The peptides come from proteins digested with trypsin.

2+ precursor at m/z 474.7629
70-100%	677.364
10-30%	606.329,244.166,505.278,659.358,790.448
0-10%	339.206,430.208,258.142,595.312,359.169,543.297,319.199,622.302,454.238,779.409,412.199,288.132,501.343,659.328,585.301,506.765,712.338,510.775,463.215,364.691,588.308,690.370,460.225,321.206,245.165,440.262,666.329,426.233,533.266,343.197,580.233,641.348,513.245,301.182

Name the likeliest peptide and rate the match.
1) (cam)-TLATWATK | 85%
2) other | 15%

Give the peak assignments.
244.17 -> a2+, 319.20 -> y3+, 343.20 -> b3+, 359.17 -> int ATW, 426.23 -> b4-H2O+, 430.21 -> int ATWA, 505.28 -> y4+, 606.33 -> y5+, 659.36 -> y6-H2O+, 677.36 -> y6+, 790.45 -> y7+

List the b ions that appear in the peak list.
b3.